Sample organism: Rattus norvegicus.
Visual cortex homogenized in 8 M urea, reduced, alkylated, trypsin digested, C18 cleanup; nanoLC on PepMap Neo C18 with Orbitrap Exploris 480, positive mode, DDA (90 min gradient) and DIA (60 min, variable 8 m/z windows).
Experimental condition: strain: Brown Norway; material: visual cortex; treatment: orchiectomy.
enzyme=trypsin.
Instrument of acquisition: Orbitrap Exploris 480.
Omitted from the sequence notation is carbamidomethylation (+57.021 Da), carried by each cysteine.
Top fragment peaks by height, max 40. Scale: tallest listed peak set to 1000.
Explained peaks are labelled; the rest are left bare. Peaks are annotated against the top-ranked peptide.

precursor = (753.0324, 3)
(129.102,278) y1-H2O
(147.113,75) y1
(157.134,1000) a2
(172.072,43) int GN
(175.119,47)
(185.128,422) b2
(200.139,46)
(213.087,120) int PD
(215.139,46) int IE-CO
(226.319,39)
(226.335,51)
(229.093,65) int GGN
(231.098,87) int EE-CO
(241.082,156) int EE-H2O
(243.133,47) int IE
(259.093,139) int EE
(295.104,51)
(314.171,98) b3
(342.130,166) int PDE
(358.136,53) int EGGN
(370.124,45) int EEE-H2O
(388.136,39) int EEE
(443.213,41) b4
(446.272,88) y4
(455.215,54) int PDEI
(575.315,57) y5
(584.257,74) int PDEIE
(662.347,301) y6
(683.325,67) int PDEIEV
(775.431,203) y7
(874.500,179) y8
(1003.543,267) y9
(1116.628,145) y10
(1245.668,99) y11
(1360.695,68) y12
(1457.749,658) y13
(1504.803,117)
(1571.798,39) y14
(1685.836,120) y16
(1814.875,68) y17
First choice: AIEEEGGNPDEIEVISEGNKK (prob. 99%)
Elemental formula: C94H153N25O39 | Error: -0.2 ppm | Backbone bonds with an ion: 16 of 20 | Source protein: Scaffold attachment factor B1 (Safb, O88453) | Residues: 64-84 | Organism: Rattus norvegicus | Residues whose order the peaks leave open: A1-I2, G18-K20